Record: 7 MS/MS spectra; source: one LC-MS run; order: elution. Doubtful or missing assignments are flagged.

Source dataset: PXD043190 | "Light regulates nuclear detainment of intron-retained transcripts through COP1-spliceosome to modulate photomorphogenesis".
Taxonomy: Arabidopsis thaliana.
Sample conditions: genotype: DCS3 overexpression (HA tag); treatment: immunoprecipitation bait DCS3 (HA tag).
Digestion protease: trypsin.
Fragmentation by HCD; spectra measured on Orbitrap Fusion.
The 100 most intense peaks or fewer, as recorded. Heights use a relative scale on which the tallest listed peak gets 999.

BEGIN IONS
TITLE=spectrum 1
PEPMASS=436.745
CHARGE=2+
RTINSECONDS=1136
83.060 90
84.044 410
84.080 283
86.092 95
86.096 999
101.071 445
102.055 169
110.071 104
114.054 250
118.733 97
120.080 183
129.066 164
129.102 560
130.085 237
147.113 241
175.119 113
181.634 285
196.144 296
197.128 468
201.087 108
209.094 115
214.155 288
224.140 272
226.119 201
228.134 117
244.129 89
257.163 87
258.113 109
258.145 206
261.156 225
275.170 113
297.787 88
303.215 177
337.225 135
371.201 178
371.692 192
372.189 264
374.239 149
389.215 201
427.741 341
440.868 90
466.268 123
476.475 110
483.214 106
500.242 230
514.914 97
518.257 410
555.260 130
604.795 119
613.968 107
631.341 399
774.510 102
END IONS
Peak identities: 147.113 y1 +K, 261.156 y2 +N, 389.215 y3 +Q, 518.257 y4 +E, 631.341 y5 +L, 129.102 y1-H2O, 130.085 y1-NH3, 244.129 y2-NH3, 371.201 y3-H2O, 372.189 y3-NH3, 500.242 y4-H2O, 224.140 b2-H2O, 337.225 b3-H2O, 466.268 b4-H2O, 101.071 a1, 214.155 a2, 427.741 precursor-H2O 2+, 84.044 Imm-E-H2O, 84.080 Imm-K-NH3, 86.096 Imm-L/I, 102.055 Imm-E
Shortlist:
- QLLEQNK | 0.95

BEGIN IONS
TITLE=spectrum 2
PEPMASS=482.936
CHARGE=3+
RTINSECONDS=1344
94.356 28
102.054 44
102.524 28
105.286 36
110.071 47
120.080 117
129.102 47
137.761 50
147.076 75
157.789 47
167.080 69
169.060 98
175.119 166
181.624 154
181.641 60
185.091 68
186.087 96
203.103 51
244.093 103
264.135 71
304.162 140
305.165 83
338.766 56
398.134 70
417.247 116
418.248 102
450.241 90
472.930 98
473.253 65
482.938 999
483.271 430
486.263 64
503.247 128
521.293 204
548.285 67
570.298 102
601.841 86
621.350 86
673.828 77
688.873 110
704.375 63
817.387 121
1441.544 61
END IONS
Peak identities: none
Shortlist: not identified

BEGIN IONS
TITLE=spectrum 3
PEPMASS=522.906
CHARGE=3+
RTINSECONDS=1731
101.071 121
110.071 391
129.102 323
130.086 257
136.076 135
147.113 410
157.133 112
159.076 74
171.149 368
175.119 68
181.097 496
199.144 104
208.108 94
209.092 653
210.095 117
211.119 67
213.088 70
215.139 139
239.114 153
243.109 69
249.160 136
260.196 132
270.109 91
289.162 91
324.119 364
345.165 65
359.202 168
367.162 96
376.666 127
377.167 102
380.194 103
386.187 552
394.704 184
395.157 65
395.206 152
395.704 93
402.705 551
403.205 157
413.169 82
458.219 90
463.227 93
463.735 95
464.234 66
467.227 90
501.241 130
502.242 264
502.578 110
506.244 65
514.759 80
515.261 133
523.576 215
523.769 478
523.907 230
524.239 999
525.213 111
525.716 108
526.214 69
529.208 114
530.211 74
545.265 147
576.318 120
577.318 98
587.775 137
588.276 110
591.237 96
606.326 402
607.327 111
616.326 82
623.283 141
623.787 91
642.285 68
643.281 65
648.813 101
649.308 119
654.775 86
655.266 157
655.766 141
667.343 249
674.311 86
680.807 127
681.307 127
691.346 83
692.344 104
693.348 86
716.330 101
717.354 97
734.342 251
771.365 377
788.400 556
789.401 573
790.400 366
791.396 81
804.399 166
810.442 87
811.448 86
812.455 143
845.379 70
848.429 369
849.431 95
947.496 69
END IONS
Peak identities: none
Shortlist: no confident match

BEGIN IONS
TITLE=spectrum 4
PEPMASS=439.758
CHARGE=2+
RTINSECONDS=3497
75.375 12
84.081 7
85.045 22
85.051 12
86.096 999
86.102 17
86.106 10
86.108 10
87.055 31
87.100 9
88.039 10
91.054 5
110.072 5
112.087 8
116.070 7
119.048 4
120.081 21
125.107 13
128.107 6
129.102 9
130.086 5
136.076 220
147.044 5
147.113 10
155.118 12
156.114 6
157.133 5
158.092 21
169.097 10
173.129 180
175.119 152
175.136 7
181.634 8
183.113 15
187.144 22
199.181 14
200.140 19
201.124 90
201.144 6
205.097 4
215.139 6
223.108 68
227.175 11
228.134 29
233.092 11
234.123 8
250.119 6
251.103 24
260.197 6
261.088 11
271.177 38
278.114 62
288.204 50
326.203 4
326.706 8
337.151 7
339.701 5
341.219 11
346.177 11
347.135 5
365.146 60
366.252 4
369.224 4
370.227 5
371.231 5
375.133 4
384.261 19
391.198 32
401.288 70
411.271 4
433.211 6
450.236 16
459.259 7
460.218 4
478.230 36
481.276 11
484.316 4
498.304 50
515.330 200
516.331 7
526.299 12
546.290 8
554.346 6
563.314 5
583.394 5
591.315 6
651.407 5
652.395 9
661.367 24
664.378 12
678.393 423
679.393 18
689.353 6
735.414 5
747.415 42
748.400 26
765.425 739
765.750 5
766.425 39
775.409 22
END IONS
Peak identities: 175.119 y1 +R, 288.204 y2 +L, 401.288 y3 +I, 515.330 y4 +N, 678.393 y5 +Y, 339.701 y5 2+, 201.124 b2 +SI, 478.230 b4 +YN, 591.315 b5 +I, 158.092 y1-NH3, 271.177 y2-NH3, 384.261 y3-NH3, 498.304 y4-NH3, 661.367 y5-NH3, 183.113 b2-H2O, 346.177 b3-H2O, 460.218 b4-H2O, 173.129 a2, 450.236 a4, 199.181 int(IL-CO), 200.140 int(NI-CO), 227.175 int(IL), 228.134 int(NI), 250.119 int(YN-CO), 278.114 int(YN), 341.219 int(NIL), 391.198 int(IYN), 86.096 Imm-L/I, 87.055 Imm-N, 112.087 Imm-R-NH3, 136.076 Imm-Y, 201.144 int(NI-CO) isotope, 516.331 y4 isotope, 679.393 y5 isotope
Shortlist:
- SIYNILR | 0.25
- SINYILR | 0.15
- ISNYILR | 0.15
- other | 0.45
The order of two neighbouring residues is in doubt.

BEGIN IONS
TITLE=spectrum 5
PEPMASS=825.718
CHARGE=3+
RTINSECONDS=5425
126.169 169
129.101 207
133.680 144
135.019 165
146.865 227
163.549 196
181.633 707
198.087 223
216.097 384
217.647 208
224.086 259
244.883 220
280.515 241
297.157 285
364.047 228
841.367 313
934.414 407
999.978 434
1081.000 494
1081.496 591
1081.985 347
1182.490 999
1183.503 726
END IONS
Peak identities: none
Shortlist: not identified

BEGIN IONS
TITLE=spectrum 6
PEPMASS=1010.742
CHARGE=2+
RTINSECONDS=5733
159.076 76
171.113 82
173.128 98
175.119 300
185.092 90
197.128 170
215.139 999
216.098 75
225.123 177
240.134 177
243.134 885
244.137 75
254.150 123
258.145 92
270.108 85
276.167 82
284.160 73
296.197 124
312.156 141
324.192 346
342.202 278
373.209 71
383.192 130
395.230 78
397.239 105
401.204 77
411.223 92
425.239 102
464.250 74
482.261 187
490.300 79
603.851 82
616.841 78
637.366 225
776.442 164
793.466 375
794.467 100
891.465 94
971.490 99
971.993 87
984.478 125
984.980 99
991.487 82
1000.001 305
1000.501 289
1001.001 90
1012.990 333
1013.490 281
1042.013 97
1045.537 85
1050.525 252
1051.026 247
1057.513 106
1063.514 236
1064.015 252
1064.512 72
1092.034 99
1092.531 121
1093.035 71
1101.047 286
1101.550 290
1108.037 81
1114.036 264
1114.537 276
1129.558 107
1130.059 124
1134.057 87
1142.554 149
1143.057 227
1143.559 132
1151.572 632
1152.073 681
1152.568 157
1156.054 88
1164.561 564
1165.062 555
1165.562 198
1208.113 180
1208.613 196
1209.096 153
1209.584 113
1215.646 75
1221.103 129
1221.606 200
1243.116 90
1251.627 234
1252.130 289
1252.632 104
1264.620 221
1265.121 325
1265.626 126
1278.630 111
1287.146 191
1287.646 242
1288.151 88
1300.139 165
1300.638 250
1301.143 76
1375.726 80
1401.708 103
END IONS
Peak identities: none
Shortlist: not identified

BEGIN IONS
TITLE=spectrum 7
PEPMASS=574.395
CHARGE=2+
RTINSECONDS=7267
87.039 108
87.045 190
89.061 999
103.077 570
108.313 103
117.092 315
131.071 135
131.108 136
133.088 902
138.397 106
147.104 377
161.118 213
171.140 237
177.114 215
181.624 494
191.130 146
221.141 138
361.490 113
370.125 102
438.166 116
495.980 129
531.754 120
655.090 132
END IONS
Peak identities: none
Shortlist: unknown